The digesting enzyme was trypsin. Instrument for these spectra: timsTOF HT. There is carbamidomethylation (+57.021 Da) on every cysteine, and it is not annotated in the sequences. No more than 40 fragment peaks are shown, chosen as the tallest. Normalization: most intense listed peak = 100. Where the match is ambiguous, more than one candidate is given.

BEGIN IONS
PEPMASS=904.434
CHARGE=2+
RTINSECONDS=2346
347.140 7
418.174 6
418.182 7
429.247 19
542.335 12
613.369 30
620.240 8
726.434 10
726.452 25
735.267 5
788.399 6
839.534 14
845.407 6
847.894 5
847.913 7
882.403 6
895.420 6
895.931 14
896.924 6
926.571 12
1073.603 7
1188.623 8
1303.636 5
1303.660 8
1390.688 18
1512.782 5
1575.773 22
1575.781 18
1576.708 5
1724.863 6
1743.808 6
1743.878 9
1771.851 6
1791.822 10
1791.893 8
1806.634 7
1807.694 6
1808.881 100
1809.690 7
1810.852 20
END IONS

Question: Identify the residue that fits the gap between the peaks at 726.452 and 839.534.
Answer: The separation is 113.082, consistent with leucine or isoleucine (L/I) at residue mass 113.084.

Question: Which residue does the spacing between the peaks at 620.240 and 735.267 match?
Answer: A residue mass of 115.027, that of aspartate (D), matches the observed gap of 115.027.

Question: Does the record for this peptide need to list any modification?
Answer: Yes, report oxidation on M8.

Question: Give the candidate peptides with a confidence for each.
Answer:
1. MTNASDDM(+15.99)SLLAIQGPK: confident, 99%

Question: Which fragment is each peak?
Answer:
347.140 b_3
418.174 b_4
429.247 y_4
542.335 y_5
613.369 y_6
620.240 b_6
726.452 y_7
735.267 b_7
788.399 y_15++
839.534 y_8
895.420 p-H2O++
895.931 p-NH3++
926.571 y_9
1073.603 y_10
1188.623 y_11
1303.660 y_12
1390.688 y_13
1575.773 y_15

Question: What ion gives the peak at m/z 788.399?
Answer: m/z 788.399 corresponds to y_15++, i.e. the last 15 residues (NASDDMSLLAIQGPK), charge 2+.

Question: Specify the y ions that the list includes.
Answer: y4, y5, y6, y7, y8, y9, y10, y11, y12, y13 and y15.

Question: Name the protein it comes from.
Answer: Aminomethyltransferase (gcvT, A0A3M7LE30), residues 133 to 149.

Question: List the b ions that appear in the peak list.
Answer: b3, b4, b6 and b7.